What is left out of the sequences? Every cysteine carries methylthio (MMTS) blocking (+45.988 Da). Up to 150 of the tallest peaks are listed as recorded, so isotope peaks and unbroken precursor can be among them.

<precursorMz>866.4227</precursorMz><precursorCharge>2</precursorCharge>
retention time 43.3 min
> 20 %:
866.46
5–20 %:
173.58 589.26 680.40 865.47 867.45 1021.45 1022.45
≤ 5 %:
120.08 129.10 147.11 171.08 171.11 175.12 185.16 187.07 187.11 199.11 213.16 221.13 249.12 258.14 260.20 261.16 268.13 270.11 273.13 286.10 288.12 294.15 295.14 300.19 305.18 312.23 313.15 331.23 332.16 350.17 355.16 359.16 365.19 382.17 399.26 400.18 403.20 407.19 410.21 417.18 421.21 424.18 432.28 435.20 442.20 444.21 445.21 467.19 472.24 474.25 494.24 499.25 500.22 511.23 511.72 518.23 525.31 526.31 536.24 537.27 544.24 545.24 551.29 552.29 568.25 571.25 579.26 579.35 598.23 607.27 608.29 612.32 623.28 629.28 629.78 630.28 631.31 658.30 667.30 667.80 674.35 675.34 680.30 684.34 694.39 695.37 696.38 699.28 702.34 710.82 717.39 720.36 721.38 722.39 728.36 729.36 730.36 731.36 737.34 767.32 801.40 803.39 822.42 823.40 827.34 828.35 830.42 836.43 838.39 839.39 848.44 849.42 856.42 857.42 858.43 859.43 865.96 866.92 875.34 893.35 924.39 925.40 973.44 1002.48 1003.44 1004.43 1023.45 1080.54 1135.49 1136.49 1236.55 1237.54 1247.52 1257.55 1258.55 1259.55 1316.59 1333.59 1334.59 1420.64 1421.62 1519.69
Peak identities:
* 1021.45 = y10
* 1022.45 = y10 iso1
* 924.39 = y9
* 1333.59 = y13
* 213.16 = b2
* 511.23 = y10++
* 1334.59 = y13 iso1
* 185.16 = a2
* 925.40 = y9 iso1
* 313.15 = internal-PTN
* 1003.44 = y10-H2O
* 667.30 = y13++
* 1135.49 = y11
* 857.42 = prec-H2O++
* 827.34 = y8
* 147.11 = y1
* 129.10 = y1-H2O
* 399.26 = b4
* 667.80 = y13++ iso1
* 295.14 = internal-PTN-H2O
* 312.23 = b3
* 579.35 = b6-H2O
* 1023.45 = y10 iso2
* 400.18 = internal-SPTN
* 710.82 = y14++
* 1136.49 = y11 iso1
* 511.72 = y10++ iso1
* 699.28 = y6
* 1237.54 = y12 iso1
* 300.19 = internal-LVS
* 1236.55 = y12
* 828.35 = y8 iso1
* 658.30 = y13-H2O++
* 1519.69 = y15
* 568.25 = y11++
* 598.23 = y5
* 410.21 = internal-PTNP
* 258.14 = y2-NH3
Leading candidate: VLVSPTNPPGATSSCQK
Reliability: very strong
PTMs: only the fixed ones; Elemental formula: C72H122N20O25S2; Calculated mass: 1730.8331 Da; Error: -1.3 ppm; Intensity explained: 24%; Bonds covered: 11 of 16; Source protein: General vesicular transport factor p115 (Uso1, Q9Z1Z0); Position in protein: 289-305; Protein's organism: Mus musculus; Precursor neutral mass: 1730.831 Da; Residues the ladder does not order: V1-L2, G10-A11, S13-Q16

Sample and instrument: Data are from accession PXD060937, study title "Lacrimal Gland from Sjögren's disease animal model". Sample from Mus musculus. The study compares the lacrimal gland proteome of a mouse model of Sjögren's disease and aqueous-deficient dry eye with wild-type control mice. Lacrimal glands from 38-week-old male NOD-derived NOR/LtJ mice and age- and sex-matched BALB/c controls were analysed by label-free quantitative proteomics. Conditions of this sample: material: lacrimal gland; strain: NOR/LtJ (NOD-derived); health: Sjögren's disease model (dry eye); time: 38 weeks of age; extract: urea lysate, S-Trap tryptic digest. Proteolysis was carried out with trypsin. MS2 spectra: HCD, acquired on Orbitrap Fusion ETD.